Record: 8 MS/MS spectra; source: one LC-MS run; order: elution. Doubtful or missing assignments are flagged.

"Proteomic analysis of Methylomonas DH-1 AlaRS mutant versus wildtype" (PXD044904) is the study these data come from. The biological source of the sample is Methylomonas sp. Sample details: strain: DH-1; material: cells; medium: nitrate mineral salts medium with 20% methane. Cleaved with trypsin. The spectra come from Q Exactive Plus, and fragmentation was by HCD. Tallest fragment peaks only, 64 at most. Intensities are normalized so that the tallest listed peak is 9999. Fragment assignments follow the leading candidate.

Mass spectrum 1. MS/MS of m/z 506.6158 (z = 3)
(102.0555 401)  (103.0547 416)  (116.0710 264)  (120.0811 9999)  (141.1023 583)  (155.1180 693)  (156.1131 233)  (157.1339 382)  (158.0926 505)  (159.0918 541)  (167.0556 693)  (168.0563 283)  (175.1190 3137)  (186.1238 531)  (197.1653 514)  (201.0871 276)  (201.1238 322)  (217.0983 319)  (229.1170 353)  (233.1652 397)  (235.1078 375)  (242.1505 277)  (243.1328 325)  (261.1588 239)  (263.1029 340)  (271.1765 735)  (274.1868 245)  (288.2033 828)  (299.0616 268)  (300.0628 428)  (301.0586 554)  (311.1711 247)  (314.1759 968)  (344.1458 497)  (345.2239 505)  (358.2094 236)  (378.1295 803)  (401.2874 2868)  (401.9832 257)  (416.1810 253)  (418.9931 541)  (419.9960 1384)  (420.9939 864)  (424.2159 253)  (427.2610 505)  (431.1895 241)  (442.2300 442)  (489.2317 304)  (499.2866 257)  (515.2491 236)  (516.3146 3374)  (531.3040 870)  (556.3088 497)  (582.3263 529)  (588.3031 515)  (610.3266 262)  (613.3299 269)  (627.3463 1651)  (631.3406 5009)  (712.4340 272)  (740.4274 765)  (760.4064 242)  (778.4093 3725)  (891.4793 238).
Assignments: y1 = 175.1190; y2 = 288.2033; y3 = 401.2874; y4 = 516.3146; y5 = 631.3406; y6 = 778.4093; b1 = 186.1238; b4 = 556.3088; b5 = 627.3463; b5++ = 314.1759; b6 = 740.4274; y1-NH3 = 158.0926; y2-NH3 = 271.1765; y4-NH3 = 499.2866; y5-H2O = 613.3299; a6 = 712.4340; internal-EA = 201.0871; internal-DL-CO = 201.1238; internal-DL = 229.1170; internal-LF-CO = 233.1652; internal-FD-CO = 235.1078; internal-QL = 242.1505; internal-LE = 243.1328; internal-LF = 261.1588; internal-FD = 263.1029; internal-DDL = 344.1458; internal-FDD = 378.1295; internal-QLEA = 442.2300; immonium E = 102.0555; immonium F = 120.0811
Putative peptide: [Carbamidomethyl]-KQLEALFDDLLR
Confidence: moderate
Observed mass: 1516.826 Da

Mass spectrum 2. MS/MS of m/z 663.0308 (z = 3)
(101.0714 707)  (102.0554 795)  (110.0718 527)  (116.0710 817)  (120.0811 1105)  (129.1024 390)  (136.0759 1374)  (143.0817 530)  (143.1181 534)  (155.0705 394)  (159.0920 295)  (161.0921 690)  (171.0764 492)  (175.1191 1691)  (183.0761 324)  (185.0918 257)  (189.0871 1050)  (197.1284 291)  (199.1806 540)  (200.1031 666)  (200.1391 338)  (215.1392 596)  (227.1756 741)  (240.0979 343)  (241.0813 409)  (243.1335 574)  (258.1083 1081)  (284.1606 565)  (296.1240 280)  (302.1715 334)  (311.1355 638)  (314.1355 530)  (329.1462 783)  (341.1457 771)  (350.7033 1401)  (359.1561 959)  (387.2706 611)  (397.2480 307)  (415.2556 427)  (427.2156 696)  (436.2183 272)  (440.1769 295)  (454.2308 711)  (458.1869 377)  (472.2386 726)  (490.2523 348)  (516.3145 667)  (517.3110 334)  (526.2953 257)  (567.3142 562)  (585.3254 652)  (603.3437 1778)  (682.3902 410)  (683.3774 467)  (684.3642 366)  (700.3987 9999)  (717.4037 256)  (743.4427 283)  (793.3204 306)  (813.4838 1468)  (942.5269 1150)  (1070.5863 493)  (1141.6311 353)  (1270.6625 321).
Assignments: y1 = 175.1191; y3 = 387.2706; y4 = 516.3145; y6 = 700.3987; y6++ = 350.7033; y7 = 813.4838; y8 = 942.5269; y9 = 1070.5863; y10 = 1141.6311; y11 = 1270.6625; b2 = 189.0871; b5 = 490.2523; y6-H2O = 682.3902; y6-NH3 = 683.3774; b2-H2O = 171.0764; b3-H2O = 258.1083; b4-H2O = 359.1561; b5-H2O = 472.2386; b6-H2O = 585.3254; a2 = 161.0921; internal-PS = 185.0918; internal-TI-H2O = 197.1284; internal-IL-CO = 199.1806; internal-AQ = 200.1031; internal-TI = 215.1392; internal-IL = 227.1756; internal-IE = 243.1335; internal-STI-H2O = 284.1606; internal-PSE-H2O = 296.1240; internal-STI = 302.1715; internal-EAQ-H2O = 311.1355; internal-PSE = 314.1355; internal-EAQ = 329.1462; internal-STIL = 415.2556; internal-EIPS = 427.2156; internal-EAQE = 458.1869; immonium Q = 101.0714; immonium E = 102.0554
Putative peptide: STSTILIEAQEIPSELVR with an M+1 precursor
Confidence: very strong
PTMs: none; Monoisotopic mass: 1985.0681 Da; Matched intensity: 72%; Observed mass: 1986.071 Da (M+1 peak); Residues the ladder does not order: S1-T2, S3-I5, P13-S14, L16-V17

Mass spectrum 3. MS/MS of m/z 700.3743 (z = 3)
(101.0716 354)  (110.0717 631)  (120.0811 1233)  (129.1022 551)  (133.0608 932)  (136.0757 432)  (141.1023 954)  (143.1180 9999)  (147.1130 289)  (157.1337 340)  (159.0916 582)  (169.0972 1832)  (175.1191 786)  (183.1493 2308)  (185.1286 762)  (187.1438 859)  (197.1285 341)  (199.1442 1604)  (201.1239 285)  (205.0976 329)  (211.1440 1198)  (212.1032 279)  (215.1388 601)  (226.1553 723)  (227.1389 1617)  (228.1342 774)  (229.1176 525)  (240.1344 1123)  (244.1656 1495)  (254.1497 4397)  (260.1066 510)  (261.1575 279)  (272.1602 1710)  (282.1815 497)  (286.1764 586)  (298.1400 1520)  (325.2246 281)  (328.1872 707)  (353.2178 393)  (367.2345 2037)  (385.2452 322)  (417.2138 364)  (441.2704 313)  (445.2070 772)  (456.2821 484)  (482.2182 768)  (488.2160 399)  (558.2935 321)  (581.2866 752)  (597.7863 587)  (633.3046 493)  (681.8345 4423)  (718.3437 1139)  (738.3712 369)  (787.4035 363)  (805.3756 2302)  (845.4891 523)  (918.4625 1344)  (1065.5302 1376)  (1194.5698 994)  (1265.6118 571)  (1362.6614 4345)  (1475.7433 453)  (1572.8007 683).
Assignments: y1 = 175.1191; y3 = 482.2182; y4 = 581.2866; y5 = 718.3437; y6 = 805.3756; y7 = 918.4625; y8 = 1065.5302; y9 = 1194.5698; y9++ = 597.7863; y10 = 1265.6118; y10++ = 633.3046; y11 = 1362.6614; y11++ = 681.8345; y12 = 1475.7433; y12++ = 738.3712; y13 = 1572.8007; b2 = 272.1602; b3 = 385.2452; b4 = 456.2821; b2-H2O = 254.1497; b3-H2O = 367.2345; a1 = 143.1180; a2 = 244.1656; internal-AP-CO = 141.1023; internal-IA-CO = 157.1337; internal-AP = 169.0972; internal-PL-CO = 183.1493; internal-IA = 185.1286; internal-TI-CO = 187.1438; internal-TI-H2O = 197.1285; internal-LS = 201.1239; internal-PL = 211.1440; internal-TI = 215.1388; internal-AAP = 240.1344; internal-VC[Carbamidomethyl] = 260.1066; internal-FL = 261.1575; internal-APL = 282.1815; internal-TIA = 286.1764; internal-PAE = 298.1400; internal-IAAP = 353.2178; internal-PAEF = 445.2070; internal-PAEFL = 558.2935; immonium H = 110.0717; immonium F = 120.0811
Putative peptide: [Carbamidomethyl]-LTIAAPLPAEFLSHVC[Carbamidomethyl]FR
Confidence: moderate
Observed mass: 2098.101 Da

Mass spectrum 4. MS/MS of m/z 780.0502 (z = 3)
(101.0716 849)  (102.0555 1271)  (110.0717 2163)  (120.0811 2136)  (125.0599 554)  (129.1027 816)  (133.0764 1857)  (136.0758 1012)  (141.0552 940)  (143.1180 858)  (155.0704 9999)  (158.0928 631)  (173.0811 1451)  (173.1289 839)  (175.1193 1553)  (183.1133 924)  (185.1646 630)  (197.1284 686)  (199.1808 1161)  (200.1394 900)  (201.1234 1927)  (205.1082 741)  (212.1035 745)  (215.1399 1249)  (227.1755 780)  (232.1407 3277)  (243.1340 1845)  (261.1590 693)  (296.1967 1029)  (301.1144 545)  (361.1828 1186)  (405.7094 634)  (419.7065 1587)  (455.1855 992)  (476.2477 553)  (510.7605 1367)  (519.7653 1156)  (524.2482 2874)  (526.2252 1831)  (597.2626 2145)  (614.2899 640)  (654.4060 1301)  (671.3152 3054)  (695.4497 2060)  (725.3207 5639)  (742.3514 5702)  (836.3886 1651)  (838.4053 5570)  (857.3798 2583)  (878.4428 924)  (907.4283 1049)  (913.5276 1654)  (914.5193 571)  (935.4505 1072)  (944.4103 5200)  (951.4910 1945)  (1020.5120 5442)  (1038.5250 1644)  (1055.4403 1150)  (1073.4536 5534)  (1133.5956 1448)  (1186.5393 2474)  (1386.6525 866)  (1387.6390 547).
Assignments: y1 = 175.1193; y2 = 232.1407; y3 = 361.1828; y4 = 524.2482; y5 = 671.3152; y6 = 742.3514; y7 = 857.3798; y8 = 944.4103; y9 = 1073.4536; y10 = 1186.5393; y12 = 1386.6525; b4 = 455.1855; b5 = 526.2252; b6 = 597.2626; b7 = 725.3207; b8 = 838.4053; b8++ = 419.7065; b9 = 951.4910; b9++ = 476.2477; b10 = 1038.5250; b10++ = 519.7653; y1-NH3 = 158.0928; y9-H2O = 1055.4403; b10-H2O = 1020.5120; b10-H2O++ = 510.7605; b11-H2O = 1133.5956; internal-LS-CO = 173.1289; internal-LS-H2O = 183.1133; internal-LL-CO = 199.1808; internal-LS = 201.1234; internal-LE-CO = 215.1399; internal-LL = 227.1755; internal-LE = 243.1340; immonium Q = 101.0716; immonium E = 102.0555; immonium H = 110.0717; immonium F = 120.0811; immonium Y = 136.0758
Putative peptide: DTTHAAQLLSLLESDAFYEGR with an M+1 precursor
Confidence: very strong
PTMs: none; Monoisotopic mass: 2336.1285 Da; Matched intensity: 71%; Observed mass: 2337.129 Da (M+1 peak); Residues the ladder does not order: D1-H4

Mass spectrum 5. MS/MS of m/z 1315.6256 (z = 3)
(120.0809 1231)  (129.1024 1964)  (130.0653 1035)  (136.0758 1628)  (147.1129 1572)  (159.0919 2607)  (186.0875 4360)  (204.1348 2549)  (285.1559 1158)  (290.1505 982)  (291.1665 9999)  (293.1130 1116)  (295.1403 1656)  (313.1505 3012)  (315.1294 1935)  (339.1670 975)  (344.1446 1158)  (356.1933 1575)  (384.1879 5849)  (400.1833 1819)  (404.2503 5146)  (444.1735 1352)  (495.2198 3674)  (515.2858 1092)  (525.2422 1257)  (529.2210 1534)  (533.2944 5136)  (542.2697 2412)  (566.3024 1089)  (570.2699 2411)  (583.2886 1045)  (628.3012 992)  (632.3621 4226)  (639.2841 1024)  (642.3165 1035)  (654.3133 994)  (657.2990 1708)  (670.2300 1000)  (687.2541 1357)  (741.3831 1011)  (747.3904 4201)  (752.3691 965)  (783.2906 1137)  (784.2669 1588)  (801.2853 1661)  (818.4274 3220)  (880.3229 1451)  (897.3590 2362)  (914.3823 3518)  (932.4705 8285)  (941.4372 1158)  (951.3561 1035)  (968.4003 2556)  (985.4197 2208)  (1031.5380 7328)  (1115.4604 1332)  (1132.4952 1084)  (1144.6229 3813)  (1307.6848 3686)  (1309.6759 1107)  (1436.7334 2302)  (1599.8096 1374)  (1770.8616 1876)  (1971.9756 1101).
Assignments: y1 = 147.1129; y2 = 204.1348; y3 = 291.1665; y4 = 404.2503; y5 = 533.2944; y6 = 632.3621; y7 = 747.3904; y8 = 818.4274; y9 = 932.4705; y10 = 1031.5380; y11 = 1144.6229; y12 = 1307.6848; y13 = 1436.7334; y16 = 1770.8616; b2 = 186.0875; b3 = 315.1294; b4 = 444.1735; b6 = 687.2541; b8 = 914.3823; b9 = 985.4197; b10 = 1132.4952; y1-H2O = 129.1024; y5-H2O = 515.2858; b6-NH3 = 670.2300; b7-H2O = 783.2906; b7-NH3 = 784.2669; b8-NH3 = 897.3590; b9-NH3 = 968.4003; b10-NH3 = 1115.4604; internal-LGN = 285.1559; internal-AFA = 290.1505; internal-YE = 293.1130; internal-PTN-H2O = 295.1403; internal-PTN = 313.1505; internal-DVE = 344.1446; internal-QNL = 356.1933; internal-PTNA = 384.1879; internal-VNAD = 400.1833; internal-PTNAW = 570.2699; internal-PTNAWS = 657.2990; immonium F = 120.0809; immonium Y = 136.0758; immonium W = 159.0919
Putative peptide: NAEEDQNLAFAAQPTNAWSLGNYEYIVNADVEISGK with an M+3 precursor
Confidence: very strong
PTMs: none; Monoisotopic mass: 3940.8392 Da; Matched intensity: 81%; Observed mass: 3943.855 Da (M+3 peak); Residues the ladder does not order: N1-A2, D5-Q6, N7-L8, A11-L20, G21-Y23

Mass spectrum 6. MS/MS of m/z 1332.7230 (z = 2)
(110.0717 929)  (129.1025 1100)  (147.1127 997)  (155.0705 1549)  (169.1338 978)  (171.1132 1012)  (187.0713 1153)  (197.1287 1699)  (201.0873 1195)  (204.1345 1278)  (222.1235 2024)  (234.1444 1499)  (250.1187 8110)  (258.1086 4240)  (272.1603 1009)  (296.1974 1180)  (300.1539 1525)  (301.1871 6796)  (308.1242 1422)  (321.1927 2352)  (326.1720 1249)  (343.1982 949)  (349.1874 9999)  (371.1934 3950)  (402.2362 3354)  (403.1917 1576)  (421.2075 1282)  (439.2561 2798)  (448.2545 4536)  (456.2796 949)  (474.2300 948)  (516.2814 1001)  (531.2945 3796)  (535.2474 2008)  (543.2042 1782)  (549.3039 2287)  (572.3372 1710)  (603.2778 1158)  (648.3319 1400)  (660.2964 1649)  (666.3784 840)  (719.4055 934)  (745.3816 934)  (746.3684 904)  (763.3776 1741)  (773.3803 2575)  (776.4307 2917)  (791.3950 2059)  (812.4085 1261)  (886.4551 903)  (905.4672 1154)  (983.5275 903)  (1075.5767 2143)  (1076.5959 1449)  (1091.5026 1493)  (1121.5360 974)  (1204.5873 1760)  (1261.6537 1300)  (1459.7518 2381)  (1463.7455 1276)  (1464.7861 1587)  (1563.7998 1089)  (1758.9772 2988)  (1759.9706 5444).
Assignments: y1 = 147.1127; y2 = 204.1345; y3 = 301.1871; y4 = 402.2362; y6 = 572.3372; y7 = 719.4055; y8 = 776.4307; y9 = 905.4672; y11 = 1075.5767; y13 = 1261.6537; y15 = 1463.7455; y18 = 1758.9772; b2 = 171.1132; b3 = 300.1539; b4 = 371.1934; b8 = 791.3950; y1-H2O = 129.1025; b8-H2O = 773.3803; b9-H2O = 886.4551; b10-H2O = 983.5275; a3 = 272.1603; a4 = 343.1982; internal-GEA = 258.1086; internal-PVV = 296.1974; internal-SYG = 308.1242; internal-LSYG = 421.2075; y18 M+1 = 1759.9706
Putative peptide: IGEALSYGLPVVTTSVGLEGFGLTPGK with an M+2 precursor
Confidence: very strong
PTMs: none; Monoisotopic mass: 2661.4265 Da; Matched intensity: 43%; Observed mass: 2663.431 Da (M+2 peak); Residues the ladder does not order: I1-G2, L5-G8, P10-V12, S15-V16, G17-L18, G22-L23

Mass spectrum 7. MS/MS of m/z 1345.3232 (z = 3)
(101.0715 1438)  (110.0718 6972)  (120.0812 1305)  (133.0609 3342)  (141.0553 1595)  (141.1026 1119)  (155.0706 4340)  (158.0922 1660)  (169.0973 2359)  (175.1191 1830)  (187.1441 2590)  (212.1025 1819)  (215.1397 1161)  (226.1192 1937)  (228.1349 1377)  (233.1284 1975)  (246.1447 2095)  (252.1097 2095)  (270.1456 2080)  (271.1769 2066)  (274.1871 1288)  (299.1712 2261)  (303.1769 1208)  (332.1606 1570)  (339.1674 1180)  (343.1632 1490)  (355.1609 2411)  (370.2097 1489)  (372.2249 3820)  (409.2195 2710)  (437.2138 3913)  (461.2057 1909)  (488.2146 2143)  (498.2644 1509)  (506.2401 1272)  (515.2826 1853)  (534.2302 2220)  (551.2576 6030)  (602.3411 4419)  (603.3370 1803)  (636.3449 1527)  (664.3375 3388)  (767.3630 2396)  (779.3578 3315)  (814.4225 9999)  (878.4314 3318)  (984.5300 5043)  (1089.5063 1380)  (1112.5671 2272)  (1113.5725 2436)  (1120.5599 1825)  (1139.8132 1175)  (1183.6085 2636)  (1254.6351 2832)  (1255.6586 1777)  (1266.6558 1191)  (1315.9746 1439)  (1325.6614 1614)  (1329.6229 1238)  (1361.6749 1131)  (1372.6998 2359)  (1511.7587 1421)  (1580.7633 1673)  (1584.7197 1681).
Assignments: y1 = 175.1191; y2 = 303.1769; y4 = 602.3411; y6 = 814.4225; y8 = 984.5300; y9 = 1112.5671; y10 = 1183.6085; y11 = 1254.6351; y12 = 1325.6614; y13 = 1511.7587; b11 = 1089.5063; y1-NH3 = 158.0922; y15-H2O++ = 878.4314; internal-PAG = 226.1192; internal-QGL = 299.1712; internal-PYA = 332.1606; internal-EPAG = 355.1609; internal-PAGFD = 488.2146; immonium Q = 101.0715; immonium F = 120.0812; y9 M+1 = 1113.5725
Putative peptide: LAEAFAAADQTPSADIPYAEPAGFDWAAAQGLPDLWQR with an M+3 precursor
Confidence: strong
PTMs: none; Monoisotopic mass: 4029.9173 Da; Matched intensity: 37%; Observed mass: 4032.948 Da (M+3 peak); Residues the ladder does not order: L1-T11, P12-D25, G31-L32, P33-D34, L35-W36

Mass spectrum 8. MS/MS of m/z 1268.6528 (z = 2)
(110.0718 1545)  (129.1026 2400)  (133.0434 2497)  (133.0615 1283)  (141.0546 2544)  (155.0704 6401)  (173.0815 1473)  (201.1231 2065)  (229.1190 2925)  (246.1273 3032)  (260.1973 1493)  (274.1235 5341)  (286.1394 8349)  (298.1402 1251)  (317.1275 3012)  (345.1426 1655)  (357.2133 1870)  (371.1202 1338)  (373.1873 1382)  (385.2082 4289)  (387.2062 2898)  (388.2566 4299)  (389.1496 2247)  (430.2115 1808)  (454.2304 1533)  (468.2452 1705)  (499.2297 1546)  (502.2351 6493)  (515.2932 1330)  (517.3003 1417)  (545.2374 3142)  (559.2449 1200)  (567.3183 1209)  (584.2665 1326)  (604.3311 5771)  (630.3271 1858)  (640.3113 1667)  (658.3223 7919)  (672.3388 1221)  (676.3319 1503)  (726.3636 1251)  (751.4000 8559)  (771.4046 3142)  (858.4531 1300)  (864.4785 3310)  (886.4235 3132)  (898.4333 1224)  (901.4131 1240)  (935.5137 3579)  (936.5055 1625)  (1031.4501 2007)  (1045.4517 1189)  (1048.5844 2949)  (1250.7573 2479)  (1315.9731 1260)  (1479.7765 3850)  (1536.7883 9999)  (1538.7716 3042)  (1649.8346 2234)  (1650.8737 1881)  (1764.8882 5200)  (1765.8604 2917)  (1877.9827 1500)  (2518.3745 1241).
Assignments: y2 = 260.1973; y4 = 388.2566; y5 = 517.3003; y6 = 604.3311; y7 = 751.4000; y8 = 864.4785; y9 = 935.5137; y10 = 1048.5844; y15 = 1479.7765; y16 = 1536.7883; y18 = 1764.8882; y19 = 1877.9827; b2 = 229.1190; b3 = 286.1394; b4 = 385.2082; b5 = 545.2374; b6 = 658.3223; b7 = 771.4046; b8 = 886.4235; y1-H2O = 129.1026; b6-H2O = 640.3113; a2 = 201.1231; a4 = 357.2133; a6 = 630.3271; internal-C[Carbamidomethyl]L-CO = 246.1273; internal-C[Carbamidomethyl]L = 274.1235; internal-GVC[Carbamidomethyl] = 317.1275; internal-SEGA = 345.1426; internal-VC[Carbamidomethyl]L = 373.1873; internal-C[Carbamidomethyl]LI = 387.2062; internal-LGVC[Carbamidomethyl] = 430.2115; internal-C[Carbamidomethyl]LID = 502.2351; immonium C(cam) = 133.0434
Putative peptide: DLGVC[Carbamidomethyl]LIDIGGGTTDIAIFSEGAIK with an M+1 precursor
Confidence: weak
Next best: DLGVC[Carbamidomethyl]LIDIGGGTTDLAIFSEGAIK with an M+1 precursor (weak)
Observed mass: 2535.291 Da (M+1 peak)